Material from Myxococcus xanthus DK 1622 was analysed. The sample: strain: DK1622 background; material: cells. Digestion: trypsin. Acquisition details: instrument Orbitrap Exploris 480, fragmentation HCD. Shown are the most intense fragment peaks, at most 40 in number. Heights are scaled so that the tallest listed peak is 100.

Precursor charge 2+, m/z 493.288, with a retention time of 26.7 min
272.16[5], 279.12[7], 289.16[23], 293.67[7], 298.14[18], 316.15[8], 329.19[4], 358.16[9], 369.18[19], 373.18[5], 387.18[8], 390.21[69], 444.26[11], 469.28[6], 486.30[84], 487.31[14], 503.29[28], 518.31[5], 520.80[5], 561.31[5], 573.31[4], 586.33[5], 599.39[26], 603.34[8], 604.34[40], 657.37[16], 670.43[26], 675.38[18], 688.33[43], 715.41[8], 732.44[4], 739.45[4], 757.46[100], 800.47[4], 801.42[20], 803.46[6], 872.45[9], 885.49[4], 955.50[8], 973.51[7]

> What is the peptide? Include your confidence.
#1 DLSALPTLR (confidence 0.99)

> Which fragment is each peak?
{"int. LSA": 272.16, "b3-H2O+": 298.14, "b3+": 316.15, "b4-H2O+": 369.18, "b4+": 387.18, "y4-NH3+": 469.28, "y4+": 486.30, "y5+": 599.39, "y6+": 670.43, "y7-H2O+": 739.45, "y7+": 757.46}
Probable co-eluting peptide: KAMLEDIATLTGGR, 3+, precursor 492.60. Ions: y3+ 289.16, y4+ 390.21, y5+ 503.29, y6+ 604.34, y7+ 675.38, b6+ 688.33, b7+ 801.42, b8+ 872.45